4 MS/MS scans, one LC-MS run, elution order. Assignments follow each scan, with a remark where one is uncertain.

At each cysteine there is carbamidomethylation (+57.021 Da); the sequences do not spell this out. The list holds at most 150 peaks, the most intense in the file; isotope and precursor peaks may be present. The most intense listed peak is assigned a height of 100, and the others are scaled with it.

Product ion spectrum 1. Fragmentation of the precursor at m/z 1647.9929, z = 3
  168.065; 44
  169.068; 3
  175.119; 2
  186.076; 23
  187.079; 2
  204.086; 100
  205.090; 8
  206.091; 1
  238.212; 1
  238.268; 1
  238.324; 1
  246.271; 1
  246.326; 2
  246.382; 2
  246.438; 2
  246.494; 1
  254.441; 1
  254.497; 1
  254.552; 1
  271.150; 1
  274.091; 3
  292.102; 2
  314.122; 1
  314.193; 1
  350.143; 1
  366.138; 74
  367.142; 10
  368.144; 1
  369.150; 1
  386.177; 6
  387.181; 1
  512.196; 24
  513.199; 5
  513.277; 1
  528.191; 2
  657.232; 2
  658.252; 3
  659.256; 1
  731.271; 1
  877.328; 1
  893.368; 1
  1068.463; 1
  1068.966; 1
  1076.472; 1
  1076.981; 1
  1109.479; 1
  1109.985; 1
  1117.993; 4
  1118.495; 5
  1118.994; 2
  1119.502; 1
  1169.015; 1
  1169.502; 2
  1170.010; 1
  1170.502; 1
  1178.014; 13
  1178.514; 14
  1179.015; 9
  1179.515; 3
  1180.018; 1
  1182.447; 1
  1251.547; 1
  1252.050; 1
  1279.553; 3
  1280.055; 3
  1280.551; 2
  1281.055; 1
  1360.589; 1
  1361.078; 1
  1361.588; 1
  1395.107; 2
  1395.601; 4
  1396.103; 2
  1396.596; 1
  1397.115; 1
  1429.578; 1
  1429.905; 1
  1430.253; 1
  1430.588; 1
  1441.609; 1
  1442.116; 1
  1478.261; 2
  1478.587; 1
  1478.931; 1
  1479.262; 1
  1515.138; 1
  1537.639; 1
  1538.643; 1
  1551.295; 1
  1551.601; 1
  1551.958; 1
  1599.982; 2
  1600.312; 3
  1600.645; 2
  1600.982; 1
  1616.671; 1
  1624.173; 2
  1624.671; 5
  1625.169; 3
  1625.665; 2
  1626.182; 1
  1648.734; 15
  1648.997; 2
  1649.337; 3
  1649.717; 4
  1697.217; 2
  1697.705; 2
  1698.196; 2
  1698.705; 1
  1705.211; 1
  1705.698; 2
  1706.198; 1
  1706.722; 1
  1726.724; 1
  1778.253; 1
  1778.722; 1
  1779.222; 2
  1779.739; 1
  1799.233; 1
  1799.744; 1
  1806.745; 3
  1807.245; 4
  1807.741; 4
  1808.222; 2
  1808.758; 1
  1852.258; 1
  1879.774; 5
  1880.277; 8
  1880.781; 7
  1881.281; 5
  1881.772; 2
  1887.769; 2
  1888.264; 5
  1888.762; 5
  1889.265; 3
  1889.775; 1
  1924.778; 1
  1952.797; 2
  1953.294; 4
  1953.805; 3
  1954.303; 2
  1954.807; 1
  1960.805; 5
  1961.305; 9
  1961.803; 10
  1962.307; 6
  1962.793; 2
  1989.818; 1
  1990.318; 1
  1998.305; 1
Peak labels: none made
Shortlist: not identified

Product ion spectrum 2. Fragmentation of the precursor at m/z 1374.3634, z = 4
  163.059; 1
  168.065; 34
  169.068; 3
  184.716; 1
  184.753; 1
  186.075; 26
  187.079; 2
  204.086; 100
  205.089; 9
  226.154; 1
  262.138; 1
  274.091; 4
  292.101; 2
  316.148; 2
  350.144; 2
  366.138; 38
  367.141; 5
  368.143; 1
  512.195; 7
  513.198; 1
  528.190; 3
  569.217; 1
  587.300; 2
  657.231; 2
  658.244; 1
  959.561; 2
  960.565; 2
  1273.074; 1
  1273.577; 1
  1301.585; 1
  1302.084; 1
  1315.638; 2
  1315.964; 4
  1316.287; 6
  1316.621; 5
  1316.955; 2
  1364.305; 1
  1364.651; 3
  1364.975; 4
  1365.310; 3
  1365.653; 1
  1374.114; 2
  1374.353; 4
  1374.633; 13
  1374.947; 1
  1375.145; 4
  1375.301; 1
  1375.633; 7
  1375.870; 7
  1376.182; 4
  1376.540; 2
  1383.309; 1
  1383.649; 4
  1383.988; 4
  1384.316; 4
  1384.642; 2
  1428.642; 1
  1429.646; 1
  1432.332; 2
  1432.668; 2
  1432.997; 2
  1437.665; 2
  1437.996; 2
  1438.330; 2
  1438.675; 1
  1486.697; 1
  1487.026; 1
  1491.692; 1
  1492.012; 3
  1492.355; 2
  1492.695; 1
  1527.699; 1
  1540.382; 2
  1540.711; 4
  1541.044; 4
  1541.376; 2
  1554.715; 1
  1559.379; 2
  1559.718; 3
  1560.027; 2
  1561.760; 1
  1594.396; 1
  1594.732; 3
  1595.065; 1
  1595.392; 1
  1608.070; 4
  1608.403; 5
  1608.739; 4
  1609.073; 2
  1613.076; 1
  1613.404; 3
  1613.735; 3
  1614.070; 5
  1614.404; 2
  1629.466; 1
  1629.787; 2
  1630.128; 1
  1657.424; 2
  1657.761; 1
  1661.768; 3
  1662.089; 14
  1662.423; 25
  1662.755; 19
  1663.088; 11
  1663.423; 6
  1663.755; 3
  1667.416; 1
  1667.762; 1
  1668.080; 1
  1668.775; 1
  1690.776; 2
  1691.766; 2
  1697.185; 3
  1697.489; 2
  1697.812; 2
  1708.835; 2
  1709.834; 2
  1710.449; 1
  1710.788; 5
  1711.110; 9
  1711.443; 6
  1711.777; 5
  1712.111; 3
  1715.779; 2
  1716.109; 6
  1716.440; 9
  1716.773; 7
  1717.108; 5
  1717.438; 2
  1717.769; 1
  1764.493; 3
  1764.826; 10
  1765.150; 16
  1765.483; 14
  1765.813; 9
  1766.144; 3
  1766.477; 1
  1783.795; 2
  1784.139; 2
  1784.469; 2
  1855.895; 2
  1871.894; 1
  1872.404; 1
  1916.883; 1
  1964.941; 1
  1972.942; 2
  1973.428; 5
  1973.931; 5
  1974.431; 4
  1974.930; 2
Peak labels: none made
Shortlist: no reliable match

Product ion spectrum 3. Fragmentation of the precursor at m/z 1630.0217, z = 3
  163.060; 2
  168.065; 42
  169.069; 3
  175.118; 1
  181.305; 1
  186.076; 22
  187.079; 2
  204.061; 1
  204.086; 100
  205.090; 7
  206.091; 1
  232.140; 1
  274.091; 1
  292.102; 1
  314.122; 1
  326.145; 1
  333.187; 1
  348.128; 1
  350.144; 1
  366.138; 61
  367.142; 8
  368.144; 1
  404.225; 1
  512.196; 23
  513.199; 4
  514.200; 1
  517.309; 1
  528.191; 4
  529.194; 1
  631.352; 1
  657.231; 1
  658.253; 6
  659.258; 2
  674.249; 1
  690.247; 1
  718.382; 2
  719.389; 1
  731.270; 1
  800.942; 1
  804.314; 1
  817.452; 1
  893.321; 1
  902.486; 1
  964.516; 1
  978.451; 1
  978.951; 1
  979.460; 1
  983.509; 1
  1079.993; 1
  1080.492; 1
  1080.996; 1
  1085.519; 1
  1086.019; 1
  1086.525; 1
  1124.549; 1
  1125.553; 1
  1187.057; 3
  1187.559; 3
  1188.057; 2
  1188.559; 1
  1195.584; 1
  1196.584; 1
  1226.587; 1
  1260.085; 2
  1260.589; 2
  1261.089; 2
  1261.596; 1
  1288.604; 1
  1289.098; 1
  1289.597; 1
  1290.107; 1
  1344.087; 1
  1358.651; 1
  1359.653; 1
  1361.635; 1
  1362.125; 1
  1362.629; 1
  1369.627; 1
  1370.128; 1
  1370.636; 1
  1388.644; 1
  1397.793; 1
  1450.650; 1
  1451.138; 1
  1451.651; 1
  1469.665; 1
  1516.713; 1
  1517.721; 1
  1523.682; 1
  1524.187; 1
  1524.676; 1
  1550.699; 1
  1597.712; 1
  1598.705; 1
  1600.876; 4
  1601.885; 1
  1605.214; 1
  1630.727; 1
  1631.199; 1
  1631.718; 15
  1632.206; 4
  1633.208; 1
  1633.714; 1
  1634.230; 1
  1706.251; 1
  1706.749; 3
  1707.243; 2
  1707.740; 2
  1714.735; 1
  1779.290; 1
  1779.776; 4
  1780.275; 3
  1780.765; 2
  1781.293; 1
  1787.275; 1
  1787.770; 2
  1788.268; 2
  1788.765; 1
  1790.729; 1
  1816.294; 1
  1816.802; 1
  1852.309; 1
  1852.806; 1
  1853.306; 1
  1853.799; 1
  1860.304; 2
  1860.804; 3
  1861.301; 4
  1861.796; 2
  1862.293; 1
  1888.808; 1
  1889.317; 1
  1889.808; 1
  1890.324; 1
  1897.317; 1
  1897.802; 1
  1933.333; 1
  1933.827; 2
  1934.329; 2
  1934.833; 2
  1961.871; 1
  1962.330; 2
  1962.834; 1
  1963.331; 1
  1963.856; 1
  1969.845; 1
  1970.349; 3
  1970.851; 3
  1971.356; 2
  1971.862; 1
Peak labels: none made
Shortlist: unknown

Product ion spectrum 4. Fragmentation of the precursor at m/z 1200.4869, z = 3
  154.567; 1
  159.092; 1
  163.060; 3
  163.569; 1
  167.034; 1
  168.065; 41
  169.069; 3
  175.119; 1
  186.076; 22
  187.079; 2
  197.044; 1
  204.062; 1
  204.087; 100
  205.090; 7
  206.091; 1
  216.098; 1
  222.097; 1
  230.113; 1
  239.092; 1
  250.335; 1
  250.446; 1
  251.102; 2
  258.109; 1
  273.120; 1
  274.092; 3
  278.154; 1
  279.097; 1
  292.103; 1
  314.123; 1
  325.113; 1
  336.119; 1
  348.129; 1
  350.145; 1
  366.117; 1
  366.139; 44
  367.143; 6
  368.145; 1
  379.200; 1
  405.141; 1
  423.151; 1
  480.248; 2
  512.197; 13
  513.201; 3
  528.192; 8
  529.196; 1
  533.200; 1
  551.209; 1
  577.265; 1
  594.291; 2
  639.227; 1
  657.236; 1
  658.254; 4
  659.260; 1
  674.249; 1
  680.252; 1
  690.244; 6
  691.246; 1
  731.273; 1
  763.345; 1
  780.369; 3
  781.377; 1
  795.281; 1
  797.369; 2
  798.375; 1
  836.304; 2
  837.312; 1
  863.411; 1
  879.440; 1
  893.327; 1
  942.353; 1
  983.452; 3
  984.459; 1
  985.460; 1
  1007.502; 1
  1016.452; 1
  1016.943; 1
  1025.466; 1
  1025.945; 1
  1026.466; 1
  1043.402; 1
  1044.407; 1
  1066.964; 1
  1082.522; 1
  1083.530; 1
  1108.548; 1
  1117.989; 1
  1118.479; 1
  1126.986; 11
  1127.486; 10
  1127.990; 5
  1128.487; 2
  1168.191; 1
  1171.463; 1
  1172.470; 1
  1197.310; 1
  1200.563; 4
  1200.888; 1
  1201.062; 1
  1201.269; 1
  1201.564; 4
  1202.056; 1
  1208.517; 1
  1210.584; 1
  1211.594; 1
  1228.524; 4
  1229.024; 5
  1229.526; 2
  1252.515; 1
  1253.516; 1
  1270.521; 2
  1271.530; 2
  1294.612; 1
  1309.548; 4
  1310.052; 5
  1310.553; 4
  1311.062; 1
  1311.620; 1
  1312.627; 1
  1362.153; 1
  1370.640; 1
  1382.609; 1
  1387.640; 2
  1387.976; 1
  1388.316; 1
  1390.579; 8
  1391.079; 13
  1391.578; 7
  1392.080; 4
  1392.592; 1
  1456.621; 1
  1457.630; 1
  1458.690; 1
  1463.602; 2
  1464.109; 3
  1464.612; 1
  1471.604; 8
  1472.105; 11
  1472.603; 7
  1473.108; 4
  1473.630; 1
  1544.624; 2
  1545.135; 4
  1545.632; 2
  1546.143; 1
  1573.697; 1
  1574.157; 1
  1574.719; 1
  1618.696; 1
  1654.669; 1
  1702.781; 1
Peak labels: y3 379.200 | y4 480.248 | y5 594.291 | y6 780.369 | b6 680.252 | b11 1270.521 | b14-NH3 1654.669 | a2 251.102 | ox HexNAc-2H2O 168.065 | ox HexNAc-H2O 186.076 | ox HexNAc 204.087 | ox HexHexNAc 366.139 | ox HexHexNAcFuc 512.197 | ox Hex2HexNAc 528.192 | Y1^2+ 1126.986 | Y2^2+ 1228.524 | Y3^2+ 1309.548 | Y4^2+ 1390.579 | Y5^2+ 1471.604 | SQ internal 216.098 | TQ internal 230.113 | QE internal 258.109 | GSQ internal 273.120 | ox HexNAc-2H2O 13C 169.069 | ox HexNAc-H2O 13C 187.079 | ox HexNAc 13C 205.090 | ox HexHexNAc 13C 367.143 | ox HexHexNAc 13C2 368.145 | ox HexHexNAcFuc 13C 513.201 | ox Hex2HexNAc 13C 529.196 | y6 13C 781.377 | Y1^2+ 13C 1127.486 | Y1^2+ 13C2 1127.990 | Y1^2+ 13C3 1128.487 | Y2^2+ 13C 1229.024 | Y2^2+ 13C2 1229.526 | b11 13C 1271.530 | Y3^2+ 13C 1310.052 | Y3^2+ 13C2 1310.553 | Y3^2+ 13C3 1311.062 | Y4^2+ 13C 1391.079 | Y4^2+ 13C2 1391.578 | Y4^2+ 13C3 1392.080 | Y5^2+ 13C 1472.105 | Y5^2+ 13C2 1472.603 | Y5^2+ 13C3 1473.108
Shortlist: {"DYGSQEDFTQVWNTTMK with an N-glycan of about 1550 Da, composition not settled": "90%"}

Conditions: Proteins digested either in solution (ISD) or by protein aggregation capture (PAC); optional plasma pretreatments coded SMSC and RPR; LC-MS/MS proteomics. The proteins had been digested by trypsin. MS2 fragmentation method: HCD.